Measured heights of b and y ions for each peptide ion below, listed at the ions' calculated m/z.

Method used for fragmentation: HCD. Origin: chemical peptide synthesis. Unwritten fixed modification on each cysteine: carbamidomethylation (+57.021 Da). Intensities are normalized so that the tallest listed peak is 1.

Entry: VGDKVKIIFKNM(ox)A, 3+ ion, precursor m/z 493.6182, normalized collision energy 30
[157.097,0.120] (b2)
[237.090,0.060] (y2)
[314.195,0.060] (b6^2)
[351.133,0.140] (y3)
[370.194,0.110] (y6^2)
[370.737,0.320] (b7^2)
[400.219,0.290] (b4)
[427.279,0.170] (b8^2)
[479.228,0.200] (y4)
[490.784,0.050] (y8^2)
[499.287,0.260] (b5)
[540.318,0.050] (y9^2)
[604.365,0.140] (y10^2)
[621.882,0.070] (b11^2)
[626.297,0.780] (y5)
[661.879,0.120] (y11^2)
[690.389,1.000] (y12^2)
[739.381,0.440] (y6)
[740.466,0.180] (b7)
[852.465,0.120] (y7)
[980.560,0.060] (y8)
[1079.628,0.050] (y9)

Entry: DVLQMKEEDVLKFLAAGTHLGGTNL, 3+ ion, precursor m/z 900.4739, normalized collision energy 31
[132.102,0.125] (y1)
[215.103,0.750] (b2)
[328.187,0.375] (b3)
[456.245,0.375] (b4)
[574.320,0.125] (y6)
[587.286,0.250] (b5)
[700.388,0.375] (y14^2)
[711.378,0.125] (y7)
[788.408,0.750] (b13^2)
[812.426,0.250] (y8)
[844.950,0.250] (b14^2)
[869.448,0.625] (y9)
[880.469,0.250] (b15^2)
[940.485,0.750] (y10)
[973.466,0.375] (b8)
[1011.522,1.000] (y11)
[1057.068,0.250] (y20^2)
[1088.493,0.375] (b9)
[1120.093,0.250] (b20^2)
[1122.588,0.250] (y21^2)
[1124.606,0.500] (y12)
[1186.618,0.125] (y22^2)
[1187.561,0.250] (b10)
[1271.674,0.500] (y13)
[1300.645,0.500] (b11)

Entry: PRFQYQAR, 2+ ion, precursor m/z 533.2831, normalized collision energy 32
[175.119,0.700] (y1)
[246.156,0.100] (y2)
[254.161,0.300] (b2)
[346.679,0.030] (b5^2)
[374.215,0.080] (y3)
[410.709,0.090] (b6^2)
[484.757,0.230] (y7^2)
[529.288,0.170] (b4)
[537.278,0.180] (y4)
[665.337,0.210] (y5)
[692.352,0.200] (b5)
[812.405,1.000] (y6)
[820.410,0.260] (b6)
[891.447,0.340] (b7)

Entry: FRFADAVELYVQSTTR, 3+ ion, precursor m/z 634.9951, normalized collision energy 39
[175.119,0.220] (y1)
[276.167,0.080] (y2)
[304.177,0.040] (b2)
[354.677,0.030] (b6^2)
[377.214,0.090] (y3)
[404.211,0.030] (b7^2)
[464.246,0.350] (y4)
[522.282,0.040] (b4)
[592.305,0.610] (y5)
[637.309,0.550] (b5)
[656.340,0.020] (b11^2)
[691.373,0.600] (y6)
[708.346,0.530] (b6)
[807.415,0.300] (b7)
[854.437,0.520] (y7)
[936.457,1.000] (b8)
[967.521,0.160] (y8)
[1049.542,0.240] (b9)
[1096.563,0.100] (y9)
[1212.605,0.090] (b10)

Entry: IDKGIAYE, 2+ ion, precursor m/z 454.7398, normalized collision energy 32
[148.060,1.000] (y1)
[229.118,0.070] (b2)
[299.682,0.020] (b6^2)
[311.124,0.440] (y2)
[357.213,0.080] (b3)
[382.161,0.030] (y3)
[414.235,0.230] (b4)
[495.245,0.020] (y4)
[527.319,0.120] (b5)
[552.266,0.020] (y5)
[598.356,0.420] (b6)
[680.361,0.180] (y6)
[761.419,0.090] (b7)
[795.388,0.310] (y7)

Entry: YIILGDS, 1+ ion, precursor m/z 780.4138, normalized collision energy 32
[106.050,0.010] (y1)
[221.077,0.080] (y2)
[277.155,1.000] (b2)
[278.098,0.050] (y3)
[390.239,0.360] (b3)
[391.182,0.120] (y4)
[503.323,0.030] (b4)
[504.266,0.050] (y5)

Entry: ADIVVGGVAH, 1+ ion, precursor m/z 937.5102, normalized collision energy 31
[156.077,0.860] (y1)
[227.114,0.910] (y2)
[300.155,1.000] (b3)
[326.182,0.210] (y3)
[383.204,0.420] (y4)
[399.224,1.000] (b4)
[440.225,0.870] (y5)
[498.292,0.280] (b5)
[539.294,0.730] (y6)
[612.335,0.670] (b7)
[638.362,0.240] (y7)
[711.404,0.200] (b8)
[751.446,0.220] (y8)

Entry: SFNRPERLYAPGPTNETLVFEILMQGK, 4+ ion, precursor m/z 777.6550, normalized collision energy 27
[147.113,0.314] (y1)
[204.134,0.343] (y2)
[235.108,0.143] (b2)
[332.193,0.200] (y3)
[463.233,0.486] (y4)
[483.260,0.114] (y8^2)
[532.794,0.057] (y9^2)
[576.317,0.371] (y5)
[582.301,0.057] (b9^2)
[610.636,0.200] (b16^3)
[617.820,0.200] (b10^2)
[644.318,0.200] (b17^3)
[682.013,0.086] (b18^3)
[689.401,0.314] (y6)
[694.857,0.229] (b12^2)
[715.036,0.143] (b19^3)
[761.403,0.086] (y13^2)
[793.907,0.257] (b14^2)
[807.073,0.057] (b21^3)
[818.444,0.400] (y7)
[850.929,0.171] (b15^2)
[915.450,0.371] (b16^2)
[937.490,0.057] (y17^2)
[965.512,0.714] (y8)
[965.974,0.514] (b17^2)
[973.009,0.114] (y18^2)
[1000.532,0.086] (b8)
[1022.516,1.000] (b18^2)
[1064.581,0.257] (y9)
[1072.050,0.457] (b19^2)
[1145.584,0.057] (b20^2)
[1177.665,0.057] (y10)
[1210.106,0.286] (b21^2)
[1253.654,0.057] (y22^2)
[1266.648,0.057] (b22^2)

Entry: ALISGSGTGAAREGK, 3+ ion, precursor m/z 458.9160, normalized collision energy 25
[185.128,0.220] (b2)
[204.134,0.030] (y2)
[298.213,0.030] (b3)
[385.245,0.010] (b4)
[423.725,0.040] (y9^2)
[467.241,0.060] (y10^2)
[495.752,0.270] (y11^2)
[539.268,1.000] (y12^2)
[560.315,0.020] (y5)
[595.810,0.850] (y13^2)
[631.352,0.020] (y6)
[652.352,0.020] (y14^2)
[688.374,0.060] (y7)
[789.421,0.020] (y8)
[846.443,0.020] (y9)
[990.496,0.020] (y11)
[1077.528,0.010] (y12)

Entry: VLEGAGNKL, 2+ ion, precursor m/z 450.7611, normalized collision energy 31
[132.102,0.050] (y1)
[213.160,0.680] (b2)
[251.653,0.020] (y5^2)
[260.197,0.250] (y2)
[342.202,0.030] (b3)
[374.240,0.090] (y3)
[431.261,0.230] (y4)
[502.298,0.110] (y5)
[559.320,0.630] (y6)
[688.362,1.000] (y7)
[801.446,0.340] (y8)

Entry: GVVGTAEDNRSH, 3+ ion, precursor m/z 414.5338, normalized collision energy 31
[156.077,0.600] (y1)
[157.097,0.640] (b2)
[243.109,0.090] (y2)
[256.166,0.070] (b3)
[257.130,0.130] (y4^2)
[313.187,0.010] (b4)
[314.644,0.040] (y5^2)
[379.165,0.210] (y6^2)
[399.210,0.060] (y3)
[414.683,0.660] (y7^2)
[465.207,0.390] (y8^2)
[493.718,1.000] (y9^2)
[513.253,0.450] (y4)
[543.252,0.310] (y10^2)
[543.762,0.160] (b11^2)
[628.280,0.570] (y5)
[757.322,0.630] (y6)
[828.359,0.500] (y7)
[929.407,0.060] (y8)
[986.429,0.150] (y9)

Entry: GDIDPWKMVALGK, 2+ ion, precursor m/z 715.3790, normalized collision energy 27
[147.113,0.110] (y1)
[173.056,0.050] (b2)
[204.134,0.360] (y2)
[286.140,0.090] (b3)
[317.218,0.160] (y3)
[388.255,0.150] (y4)
[401.167,0.160] (b4)
[466.773,0.030] (y8^2)
[487.324,0.060] (y5)
[498.219,0.030] (b5)
[515.299,1.000] (y9^2)
[557.273,0.020] (b10^2)
[572.813,0.230] (y10^2)
[618.364,0.130] (y6)
[629.355,0.610] (y11^2)
[684.299,0.030] (b6)
[686.868,0.060] (y12^2)
[746.459,0.120] (y7)
[932.539,0.080] (y8)
[943.434,0.060] (b8)
[1029.591,0.440] (y9)
[1042.503,0.090] (b9)
[1113.540,0.140] (b10)
[1144.618,0.120] (y10)
[1226.624,0.140] (b11)
[1283.645,0.040] (b12)